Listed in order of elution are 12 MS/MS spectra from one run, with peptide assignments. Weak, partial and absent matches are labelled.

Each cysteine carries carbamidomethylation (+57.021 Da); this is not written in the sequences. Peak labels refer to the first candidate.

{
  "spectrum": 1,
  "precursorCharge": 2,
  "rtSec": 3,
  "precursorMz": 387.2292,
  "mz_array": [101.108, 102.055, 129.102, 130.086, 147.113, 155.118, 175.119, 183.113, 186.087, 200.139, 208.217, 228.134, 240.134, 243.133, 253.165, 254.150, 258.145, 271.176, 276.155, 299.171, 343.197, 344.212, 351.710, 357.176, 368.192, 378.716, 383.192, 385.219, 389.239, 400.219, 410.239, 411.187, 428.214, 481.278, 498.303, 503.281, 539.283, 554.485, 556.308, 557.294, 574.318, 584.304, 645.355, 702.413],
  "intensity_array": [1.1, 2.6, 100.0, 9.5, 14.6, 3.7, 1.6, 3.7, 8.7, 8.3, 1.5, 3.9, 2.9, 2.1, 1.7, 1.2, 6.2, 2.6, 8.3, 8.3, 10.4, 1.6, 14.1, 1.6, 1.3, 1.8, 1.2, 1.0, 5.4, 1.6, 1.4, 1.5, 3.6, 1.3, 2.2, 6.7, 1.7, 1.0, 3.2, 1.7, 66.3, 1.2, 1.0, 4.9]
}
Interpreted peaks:
* 147.11 = y1 +K
* 276.16 = y2 +E
* 389.24 = y3 +L
* 503.28 = y4 +N
* 574.32 = y5 +A
* 702.41 = y6 +K
* 351.71 = y6++
* 200.14 = b2 +AK
* 271.18 = b3 +A
* 385.22 = b4 +N
* 498.30 = b5 +L
* 129.10 = y1-H2O
* 130.09 = y1-NH3
* 258.15 = y2-H2O
* 556.31 = y5-H2O
* 557.29 = y5-NH3
* 343.20 = y6-NH3++
* 183.11 = b2-NH3
* 253.17 = b3-H2O
* 254.15 = b3-NH3
* 368.19 = b4-NH3
* 481.28 = b5-NH3
* 378.72 = precursor-NH3++
* 186.09 = AN internal
* 228.13 = NL internal
* 243.13 = LE internal
* 299.17 = ANL internal
* 357.18 = NLE internal
* 428.21 = ANLE internal
* 101.11 = imm(K)
* 102.06 = imm(E)
Call: AKANLEK
Match confidence: probable, 90%
Could also be: nothing close
Elemental formula: C33H60N10O11; Mass error: -0.6 ppm; Bonds covered: 6 of 6

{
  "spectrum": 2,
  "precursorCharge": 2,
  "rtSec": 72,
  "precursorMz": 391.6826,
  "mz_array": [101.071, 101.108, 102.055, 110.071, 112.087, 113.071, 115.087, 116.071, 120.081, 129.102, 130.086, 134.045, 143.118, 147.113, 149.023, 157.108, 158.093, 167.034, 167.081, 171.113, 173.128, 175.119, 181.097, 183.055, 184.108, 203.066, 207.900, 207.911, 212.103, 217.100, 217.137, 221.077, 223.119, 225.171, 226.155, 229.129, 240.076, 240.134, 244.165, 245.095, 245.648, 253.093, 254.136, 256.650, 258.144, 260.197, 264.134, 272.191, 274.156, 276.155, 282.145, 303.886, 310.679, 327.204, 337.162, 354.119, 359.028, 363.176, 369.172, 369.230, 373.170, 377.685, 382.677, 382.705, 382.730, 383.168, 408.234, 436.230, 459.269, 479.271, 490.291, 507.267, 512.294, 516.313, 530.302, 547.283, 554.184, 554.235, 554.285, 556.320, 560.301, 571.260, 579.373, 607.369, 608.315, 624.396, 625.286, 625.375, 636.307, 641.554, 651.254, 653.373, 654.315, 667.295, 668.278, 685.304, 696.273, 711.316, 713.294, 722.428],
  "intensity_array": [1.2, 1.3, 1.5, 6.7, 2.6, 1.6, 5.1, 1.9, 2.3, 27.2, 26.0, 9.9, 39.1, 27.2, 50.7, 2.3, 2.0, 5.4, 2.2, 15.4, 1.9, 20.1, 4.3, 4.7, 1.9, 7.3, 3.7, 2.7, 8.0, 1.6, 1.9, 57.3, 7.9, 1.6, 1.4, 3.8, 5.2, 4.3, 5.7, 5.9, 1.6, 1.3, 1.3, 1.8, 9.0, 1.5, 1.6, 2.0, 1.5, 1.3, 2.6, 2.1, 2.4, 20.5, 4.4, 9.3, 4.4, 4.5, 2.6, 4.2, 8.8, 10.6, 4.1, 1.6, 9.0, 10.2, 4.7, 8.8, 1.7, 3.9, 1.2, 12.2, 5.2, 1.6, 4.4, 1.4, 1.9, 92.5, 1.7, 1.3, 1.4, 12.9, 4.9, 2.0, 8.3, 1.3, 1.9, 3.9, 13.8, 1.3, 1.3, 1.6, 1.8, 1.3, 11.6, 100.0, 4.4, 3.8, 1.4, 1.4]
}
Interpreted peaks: -
Call: unassigned

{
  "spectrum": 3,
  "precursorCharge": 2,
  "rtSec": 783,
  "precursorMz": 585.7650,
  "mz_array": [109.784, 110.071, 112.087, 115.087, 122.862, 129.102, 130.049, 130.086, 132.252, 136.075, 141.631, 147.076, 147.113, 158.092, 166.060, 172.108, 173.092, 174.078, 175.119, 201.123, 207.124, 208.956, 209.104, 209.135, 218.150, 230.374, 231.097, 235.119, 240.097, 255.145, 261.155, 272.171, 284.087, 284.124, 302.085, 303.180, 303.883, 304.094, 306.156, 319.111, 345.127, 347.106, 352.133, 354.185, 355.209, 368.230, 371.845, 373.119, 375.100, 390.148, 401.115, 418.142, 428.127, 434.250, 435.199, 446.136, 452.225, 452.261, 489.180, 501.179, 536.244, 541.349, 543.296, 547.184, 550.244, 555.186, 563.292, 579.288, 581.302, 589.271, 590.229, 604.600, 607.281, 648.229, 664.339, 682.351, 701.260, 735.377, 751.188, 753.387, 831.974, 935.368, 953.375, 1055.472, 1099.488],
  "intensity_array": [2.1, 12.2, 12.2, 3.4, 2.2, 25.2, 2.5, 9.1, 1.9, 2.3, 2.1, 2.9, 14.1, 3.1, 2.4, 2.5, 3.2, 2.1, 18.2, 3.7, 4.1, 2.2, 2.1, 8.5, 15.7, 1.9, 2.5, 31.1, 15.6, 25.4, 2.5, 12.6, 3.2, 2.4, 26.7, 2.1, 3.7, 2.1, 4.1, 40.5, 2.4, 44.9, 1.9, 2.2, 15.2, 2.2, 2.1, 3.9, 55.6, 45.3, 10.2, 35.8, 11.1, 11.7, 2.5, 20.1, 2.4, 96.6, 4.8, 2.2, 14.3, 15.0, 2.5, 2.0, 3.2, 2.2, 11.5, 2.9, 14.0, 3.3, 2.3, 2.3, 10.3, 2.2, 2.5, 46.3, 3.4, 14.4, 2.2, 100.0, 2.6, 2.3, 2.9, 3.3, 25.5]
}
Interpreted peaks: -
Call: unidentified

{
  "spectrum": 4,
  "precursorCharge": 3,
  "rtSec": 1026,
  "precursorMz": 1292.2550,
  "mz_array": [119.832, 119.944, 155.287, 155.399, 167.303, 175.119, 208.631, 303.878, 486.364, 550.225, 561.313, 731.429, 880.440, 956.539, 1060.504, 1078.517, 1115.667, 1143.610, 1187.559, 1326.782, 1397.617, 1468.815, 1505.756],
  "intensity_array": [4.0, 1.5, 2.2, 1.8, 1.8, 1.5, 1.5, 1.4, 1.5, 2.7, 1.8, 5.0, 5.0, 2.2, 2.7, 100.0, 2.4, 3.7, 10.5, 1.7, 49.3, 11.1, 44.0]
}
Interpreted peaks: -
Call: unknown

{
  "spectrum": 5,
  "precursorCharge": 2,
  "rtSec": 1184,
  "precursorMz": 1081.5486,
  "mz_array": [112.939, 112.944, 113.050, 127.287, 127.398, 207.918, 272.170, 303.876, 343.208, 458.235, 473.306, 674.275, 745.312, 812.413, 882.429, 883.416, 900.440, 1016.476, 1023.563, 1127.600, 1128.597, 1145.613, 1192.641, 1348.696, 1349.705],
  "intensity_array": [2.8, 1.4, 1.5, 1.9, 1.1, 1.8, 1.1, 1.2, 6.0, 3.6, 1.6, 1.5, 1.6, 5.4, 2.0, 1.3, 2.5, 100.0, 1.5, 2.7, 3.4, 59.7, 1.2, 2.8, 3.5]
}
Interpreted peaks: -
Call: unassigned

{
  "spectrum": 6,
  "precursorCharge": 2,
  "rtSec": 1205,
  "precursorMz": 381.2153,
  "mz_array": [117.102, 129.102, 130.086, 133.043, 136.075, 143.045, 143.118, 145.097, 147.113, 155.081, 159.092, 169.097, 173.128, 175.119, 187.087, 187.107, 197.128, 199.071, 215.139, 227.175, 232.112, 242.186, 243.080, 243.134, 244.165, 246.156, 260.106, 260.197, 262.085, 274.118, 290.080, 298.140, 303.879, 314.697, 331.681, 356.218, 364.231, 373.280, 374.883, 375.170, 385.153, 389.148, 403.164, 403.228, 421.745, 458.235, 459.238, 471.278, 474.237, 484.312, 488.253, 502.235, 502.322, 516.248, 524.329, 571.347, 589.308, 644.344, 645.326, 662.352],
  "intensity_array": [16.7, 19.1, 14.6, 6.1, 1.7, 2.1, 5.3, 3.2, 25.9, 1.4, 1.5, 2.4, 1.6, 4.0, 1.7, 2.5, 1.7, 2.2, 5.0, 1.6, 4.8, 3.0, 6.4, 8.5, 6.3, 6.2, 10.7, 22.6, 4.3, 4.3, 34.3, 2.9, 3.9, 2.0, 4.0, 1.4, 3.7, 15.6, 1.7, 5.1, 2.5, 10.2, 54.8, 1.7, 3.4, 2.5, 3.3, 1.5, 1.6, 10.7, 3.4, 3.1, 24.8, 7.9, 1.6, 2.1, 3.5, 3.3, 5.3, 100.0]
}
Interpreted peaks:
* 147.11 = y1 +K
* 260.20 = y2 +I
* 373.28 = y3 +L
* 502.32 = y4 +E
* 260.11 = b3 +MAG
* 389.15 = b4 +E
* 502.24 = b5 +L
* 129.10 = y1-H2O
* 130.09 = y1-NH3
* 242.19 = y2-H2O
* 484.31 = y4-H2O
* 232.11 = a3
* 474.24 = a5
* 356.22 = ELI internal
Call: MAGELIK
Match confidence: uncertain, 50%
Could also be: something else, uncertain, 50%

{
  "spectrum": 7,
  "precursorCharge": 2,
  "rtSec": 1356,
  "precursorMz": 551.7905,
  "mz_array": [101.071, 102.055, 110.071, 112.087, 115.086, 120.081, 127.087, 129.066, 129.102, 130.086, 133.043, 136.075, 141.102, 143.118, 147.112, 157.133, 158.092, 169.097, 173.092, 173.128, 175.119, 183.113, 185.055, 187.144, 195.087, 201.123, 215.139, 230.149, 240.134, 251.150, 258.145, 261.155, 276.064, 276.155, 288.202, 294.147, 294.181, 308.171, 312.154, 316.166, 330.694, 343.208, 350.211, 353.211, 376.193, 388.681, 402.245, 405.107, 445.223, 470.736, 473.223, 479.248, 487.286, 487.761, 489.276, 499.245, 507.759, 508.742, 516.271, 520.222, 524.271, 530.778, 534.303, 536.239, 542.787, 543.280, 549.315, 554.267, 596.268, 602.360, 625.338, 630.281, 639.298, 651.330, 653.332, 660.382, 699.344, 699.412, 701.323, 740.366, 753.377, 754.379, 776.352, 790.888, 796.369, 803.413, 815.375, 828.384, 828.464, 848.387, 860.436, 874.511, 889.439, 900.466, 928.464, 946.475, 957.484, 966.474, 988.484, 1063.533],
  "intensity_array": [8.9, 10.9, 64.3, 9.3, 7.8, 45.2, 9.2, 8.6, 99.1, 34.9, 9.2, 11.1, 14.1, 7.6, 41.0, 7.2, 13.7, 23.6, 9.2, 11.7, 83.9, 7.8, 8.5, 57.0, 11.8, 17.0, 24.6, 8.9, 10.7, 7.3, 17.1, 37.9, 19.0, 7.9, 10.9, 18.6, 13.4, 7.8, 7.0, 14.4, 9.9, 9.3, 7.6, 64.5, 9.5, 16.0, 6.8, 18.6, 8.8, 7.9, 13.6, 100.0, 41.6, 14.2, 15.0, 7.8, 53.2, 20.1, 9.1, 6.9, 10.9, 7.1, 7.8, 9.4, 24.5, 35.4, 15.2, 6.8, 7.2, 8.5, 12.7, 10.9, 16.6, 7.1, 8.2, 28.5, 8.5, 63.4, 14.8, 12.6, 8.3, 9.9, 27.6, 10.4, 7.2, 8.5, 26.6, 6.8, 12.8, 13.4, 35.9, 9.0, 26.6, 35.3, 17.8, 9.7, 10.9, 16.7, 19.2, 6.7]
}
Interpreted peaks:
* 175.12 = y1 +R
* 288.20 = y2 +I
* 402.25 = y3 +N
* 549.32 = y4 +F
* 353.21 = y5++ +R
* 487.76 = y8++ +PGD
* 516.27 = y9++ +G
* 129.07 = b2 +AG
* 554.27 = b6
* 815.38 = b8 +FN
* 928.46 = b9 +I
* 158.09 = y1-NH3
* 803.41 = y6-NH3
* 860.44 = y7-NH3
* 957.48 = y8-NH3
* 479.25 = y8-NH3++
* 507.76 = y9-NH3++
* 101.07 = a2
* 900.47 = a9
* 542.79 = precursor-H2O++
* 543.28 = precursor-NH3++
* 112.09 = imm(R-NH3)
* 120.08 = imm(F)
Call: AGPGDRFNIR
Match confidence: probable, 95%
Could also be: nothing close
Elemental formula: C47H75N17O14; Mass error: -1.4 ppm; Bonds covered: 7 of 9
Probable second peptide in the scan: CDEPILSNR [z=2] - b2 276.06, y3 376.19, b3 405.11, y4 489.28, y5 602.36, y6 699.41

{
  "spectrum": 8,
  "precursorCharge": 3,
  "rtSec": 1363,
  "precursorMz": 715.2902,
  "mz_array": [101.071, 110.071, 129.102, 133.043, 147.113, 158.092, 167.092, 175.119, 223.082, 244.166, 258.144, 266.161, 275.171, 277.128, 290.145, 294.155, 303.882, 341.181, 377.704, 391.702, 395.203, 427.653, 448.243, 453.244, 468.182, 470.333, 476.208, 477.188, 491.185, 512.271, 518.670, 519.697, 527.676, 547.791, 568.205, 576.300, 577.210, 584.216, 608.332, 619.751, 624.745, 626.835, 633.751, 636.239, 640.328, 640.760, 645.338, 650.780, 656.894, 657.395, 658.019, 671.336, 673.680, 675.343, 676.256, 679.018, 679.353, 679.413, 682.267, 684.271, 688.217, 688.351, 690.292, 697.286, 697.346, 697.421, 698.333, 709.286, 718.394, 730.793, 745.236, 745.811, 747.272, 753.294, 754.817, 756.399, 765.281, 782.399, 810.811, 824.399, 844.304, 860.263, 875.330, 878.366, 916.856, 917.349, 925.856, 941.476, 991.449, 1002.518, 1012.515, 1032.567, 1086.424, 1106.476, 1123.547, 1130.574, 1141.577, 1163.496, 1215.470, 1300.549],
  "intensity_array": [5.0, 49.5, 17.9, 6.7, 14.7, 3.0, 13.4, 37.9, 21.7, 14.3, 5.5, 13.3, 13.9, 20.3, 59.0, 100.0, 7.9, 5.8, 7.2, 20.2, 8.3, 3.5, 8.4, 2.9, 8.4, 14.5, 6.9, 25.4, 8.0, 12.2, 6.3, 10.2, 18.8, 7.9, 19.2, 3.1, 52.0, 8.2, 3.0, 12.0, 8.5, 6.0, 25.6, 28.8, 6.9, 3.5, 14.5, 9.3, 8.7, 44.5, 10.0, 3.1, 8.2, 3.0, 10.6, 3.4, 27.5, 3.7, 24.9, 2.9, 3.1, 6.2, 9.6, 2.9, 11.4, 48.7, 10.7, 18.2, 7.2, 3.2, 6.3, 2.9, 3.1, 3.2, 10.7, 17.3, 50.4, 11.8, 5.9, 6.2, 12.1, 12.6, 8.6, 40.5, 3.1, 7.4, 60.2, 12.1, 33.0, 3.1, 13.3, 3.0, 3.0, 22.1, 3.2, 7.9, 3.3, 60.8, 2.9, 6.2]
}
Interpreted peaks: -
Call: unknown

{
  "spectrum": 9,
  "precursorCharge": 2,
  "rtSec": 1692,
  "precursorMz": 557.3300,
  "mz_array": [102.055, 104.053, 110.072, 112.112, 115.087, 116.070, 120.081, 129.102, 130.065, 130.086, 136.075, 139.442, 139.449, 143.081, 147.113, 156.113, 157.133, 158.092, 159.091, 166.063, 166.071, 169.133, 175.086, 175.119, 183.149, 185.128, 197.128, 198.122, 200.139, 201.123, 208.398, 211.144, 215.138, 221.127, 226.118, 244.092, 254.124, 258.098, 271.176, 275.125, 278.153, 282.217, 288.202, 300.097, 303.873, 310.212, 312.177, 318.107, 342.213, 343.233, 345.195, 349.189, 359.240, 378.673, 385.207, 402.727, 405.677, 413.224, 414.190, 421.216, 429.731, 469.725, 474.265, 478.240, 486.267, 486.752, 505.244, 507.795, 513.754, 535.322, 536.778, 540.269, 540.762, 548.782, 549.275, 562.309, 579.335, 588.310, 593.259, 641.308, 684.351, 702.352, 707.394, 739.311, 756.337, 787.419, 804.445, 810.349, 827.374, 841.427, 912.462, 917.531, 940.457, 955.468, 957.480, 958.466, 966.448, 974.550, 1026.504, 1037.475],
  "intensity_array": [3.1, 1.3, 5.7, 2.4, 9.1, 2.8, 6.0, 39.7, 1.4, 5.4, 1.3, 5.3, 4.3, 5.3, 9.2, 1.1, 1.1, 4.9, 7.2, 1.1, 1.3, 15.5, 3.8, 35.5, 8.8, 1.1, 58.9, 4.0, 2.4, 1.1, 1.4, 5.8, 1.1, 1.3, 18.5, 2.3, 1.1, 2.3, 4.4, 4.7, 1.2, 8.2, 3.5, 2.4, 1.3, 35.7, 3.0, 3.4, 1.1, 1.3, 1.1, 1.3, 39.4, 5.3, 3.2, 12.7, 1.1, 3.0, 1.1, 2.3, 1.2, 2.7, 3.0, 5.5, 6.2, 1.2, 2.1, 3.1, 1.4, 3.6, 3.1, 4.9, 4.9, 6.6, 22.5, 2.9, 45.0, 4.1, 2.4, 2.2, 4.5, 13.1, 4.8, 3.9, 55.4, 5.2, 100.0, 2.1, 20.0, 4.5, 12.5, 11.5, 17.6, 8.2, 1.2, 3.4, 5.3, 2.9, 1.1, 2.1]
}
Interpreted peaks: -
Call: not identified

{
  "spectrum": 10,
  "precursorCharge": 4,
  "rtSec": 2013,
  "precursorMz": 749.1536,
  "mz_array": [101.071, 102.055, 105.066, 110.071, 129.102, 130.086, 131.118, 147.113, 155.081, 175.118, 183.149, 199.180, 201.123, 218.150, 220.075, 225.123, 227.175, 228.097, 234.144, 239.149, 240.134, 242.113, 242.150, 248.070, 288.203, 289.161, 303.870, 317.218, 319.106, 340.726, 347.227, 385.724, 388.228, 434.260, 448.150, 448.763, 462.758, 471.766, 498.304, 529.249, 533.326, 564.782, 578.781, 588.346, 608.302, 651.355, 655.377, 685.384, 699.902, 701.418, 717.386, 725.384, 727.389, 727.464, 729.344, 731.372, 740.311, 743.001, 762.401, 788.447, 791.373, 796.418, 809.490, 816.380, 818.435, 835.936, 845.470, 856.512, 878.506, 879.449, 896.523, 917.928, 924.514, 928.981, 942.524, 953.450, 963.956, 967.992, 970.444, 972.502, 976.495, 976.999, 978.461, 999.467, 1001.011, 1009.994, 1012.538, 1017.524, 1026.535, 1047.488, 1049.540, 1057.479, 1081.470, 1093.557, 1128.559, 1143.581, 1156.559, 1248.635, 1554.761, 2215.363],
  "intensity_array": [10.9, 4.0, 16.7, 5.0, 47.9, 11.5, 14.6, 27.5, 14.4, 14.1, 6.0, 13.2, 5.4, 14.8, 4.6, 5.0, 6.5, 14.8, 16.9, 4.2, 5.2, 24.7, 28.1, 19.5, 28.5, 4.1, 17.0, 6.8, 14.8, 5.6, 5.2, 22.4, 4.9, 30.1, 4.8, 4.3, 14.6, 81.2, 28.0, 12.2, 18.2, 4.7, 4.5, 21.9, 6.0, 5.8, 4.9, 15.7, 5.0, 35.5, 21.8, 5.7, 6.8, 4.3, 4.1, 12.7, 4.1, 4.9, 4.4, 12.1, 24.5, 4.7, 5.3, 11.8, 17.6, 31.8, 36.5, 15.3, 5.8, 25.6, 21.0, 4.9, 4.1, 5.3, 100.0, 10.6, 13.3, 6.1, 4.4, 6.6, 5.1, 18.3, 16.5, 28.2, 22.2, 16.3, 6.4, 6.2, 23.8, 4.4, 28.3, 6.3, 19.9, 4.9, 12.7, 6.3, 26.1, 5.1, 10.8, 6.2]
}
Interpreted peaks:
* 147.11 = y1 +K
* 218.15 = y2 +A
* 317.22 = y3 +V
* 701.42 = y7
* 788.45 = y8 +S
* 845.47 = y9 +G
* 942.52 = y10 +P
* 471.77 = y10++
* 835.94 = y17++
* 879.45 = y18++ +S
* 928.98 = y19++ +V
* 972.50 = y20++ +S
* 1001.01 = y21++ +G
* 1049.54 = y22++ +P
* 1143.58 = y24++ +TS
* 242.15 = b2 +LQ
* 498.30 = b4 +KQ
* 809.49 = b7 +PLT
* 896.52 = b8 +S
* 448.76 = b8++
* 977.00 = b19++
* 1026.54 = b20++ +V
* 129.10 = y1-H2O
* 130.09 = y1-NH3
* 201.12 = y2-NH3
* 385.72 = y8-H2O++
* 924.51 = y10-H2O
* 462.76 = y10-H2O++
* 225.12 = b2-NH3
* 878.51 = b8-H2O
* 967.99 = b19-H2O++
* 1017.52 = b20-H2O++
* 155.08 = PG internal
* 242.11 = SPG internal
* 101.07 = imm(Q)
Call: LQKQPLTSPGSVSPSRDSSVPGSPSSIVAK
Match confidence: secure, 99%
Could also be: nothing close
Elemental formula: C128H217N37O45; Mass error: +0.8 ppm; Bonds covered: 18 of 29; Organism: Homo sapiens

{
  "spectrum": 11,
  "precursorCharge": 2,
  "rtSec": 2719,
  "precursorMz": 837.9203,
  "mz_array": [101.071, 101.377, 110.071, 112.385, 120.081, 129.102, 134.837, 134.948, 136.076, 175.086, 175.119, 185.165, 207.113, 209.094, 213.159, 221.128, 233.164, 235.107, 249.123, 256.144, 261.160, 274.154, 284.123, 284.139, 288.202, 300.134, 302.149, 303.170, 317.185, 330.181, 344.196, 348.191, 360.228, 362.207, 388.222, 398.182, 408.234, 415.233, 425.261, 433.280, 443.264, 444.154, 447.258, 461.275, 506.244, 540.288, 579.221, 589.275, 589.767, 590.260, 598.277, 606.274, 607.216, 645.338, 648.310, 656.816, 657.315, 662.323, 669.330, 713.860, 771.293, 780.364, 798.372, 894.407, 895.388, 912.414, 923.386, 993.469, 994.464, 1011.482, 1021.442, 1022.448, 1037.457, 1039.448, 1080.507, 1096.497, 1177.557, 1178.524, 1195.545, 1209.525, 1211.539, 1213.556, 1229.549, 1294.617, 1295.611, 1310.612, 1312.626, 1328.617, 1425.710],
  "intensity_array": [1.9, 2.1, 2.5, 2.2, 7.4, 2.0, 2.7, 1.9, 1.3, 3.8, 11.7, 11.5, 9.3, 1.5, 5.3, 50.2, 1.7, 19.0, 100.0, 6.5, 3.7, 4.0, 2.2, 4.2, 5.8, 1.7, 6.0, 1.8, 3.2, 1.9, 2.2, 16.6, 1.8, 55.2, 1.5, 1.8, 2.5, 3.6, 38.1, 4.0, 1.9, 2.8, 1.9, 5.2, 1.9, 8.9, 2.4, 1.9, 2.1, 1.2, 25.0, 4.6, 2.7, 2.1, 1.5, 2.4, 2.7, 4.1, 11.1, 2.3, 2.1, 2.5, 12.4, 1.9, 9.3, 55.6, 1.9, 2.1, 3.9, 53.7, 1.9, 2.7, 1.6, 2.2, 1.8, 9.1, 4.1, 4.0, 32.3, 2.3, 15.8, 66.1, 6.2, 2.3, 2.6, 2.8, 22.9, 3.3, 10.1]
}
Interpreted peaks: -
Call: no reliable match

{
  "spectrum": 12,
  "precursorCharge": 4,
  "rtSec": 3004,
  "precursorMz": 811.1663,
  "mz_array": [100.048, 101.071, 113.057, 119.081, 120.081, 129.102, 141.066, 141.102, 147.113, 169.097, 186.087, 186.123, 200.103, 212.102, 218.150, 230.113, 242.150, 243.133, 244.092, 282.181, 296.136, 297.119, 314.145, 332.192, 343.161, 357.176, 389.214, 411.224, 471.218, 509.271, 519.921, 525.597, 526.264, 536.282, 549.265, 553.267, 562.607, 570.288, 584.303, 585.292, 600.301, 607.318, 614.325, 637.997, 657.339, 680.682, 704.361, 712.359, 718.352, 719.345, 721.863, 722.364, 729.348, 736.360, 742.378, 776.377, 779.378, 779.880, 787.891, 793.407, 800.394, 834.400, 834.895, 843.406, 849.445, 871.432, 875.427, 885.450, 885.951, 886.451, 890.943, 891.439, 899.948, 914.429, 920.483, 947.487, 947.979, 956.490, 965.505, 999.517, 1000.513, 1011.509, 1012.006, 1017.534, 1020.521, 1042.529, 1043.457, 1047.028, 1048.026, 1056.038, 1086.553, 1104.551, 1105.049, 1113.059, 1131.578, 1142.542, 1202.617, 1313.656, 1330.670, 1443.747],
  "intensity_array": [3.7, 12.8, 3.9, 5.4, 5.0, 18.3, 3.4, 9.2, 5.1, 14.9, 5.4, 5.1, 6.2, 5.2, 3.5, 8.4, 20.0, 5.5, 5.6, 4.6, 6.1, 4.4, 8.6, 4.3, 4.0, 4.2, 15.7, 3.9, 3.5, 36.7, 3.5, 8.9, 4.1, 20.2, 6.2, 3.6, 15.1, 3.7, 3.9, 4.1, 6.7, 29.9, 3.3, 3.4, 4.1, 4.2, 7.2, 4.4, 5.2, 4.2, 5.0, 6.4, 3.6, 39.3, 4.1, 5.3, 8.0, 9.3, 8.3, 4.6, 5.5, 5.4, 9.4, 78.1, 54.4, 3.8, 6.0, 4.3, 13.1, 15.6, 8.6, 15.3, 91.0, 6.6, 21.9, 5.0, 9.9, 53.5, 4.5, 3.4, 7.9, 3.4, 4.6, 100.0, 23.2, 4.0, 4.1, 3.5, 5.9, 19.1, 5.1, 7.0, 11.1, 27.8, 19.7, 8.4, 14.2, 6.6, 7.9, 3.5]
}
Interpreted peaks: -
Call: none found

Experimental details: This one is from Homo sapiens. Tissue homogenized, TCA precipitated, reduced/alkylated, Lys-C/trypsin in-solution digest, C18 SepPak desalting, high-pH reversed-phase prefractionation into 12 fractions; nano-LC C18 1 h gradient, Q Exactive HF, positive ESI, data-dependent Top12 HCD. Cleavage enzyme: trypsin. Fragmented using HCD.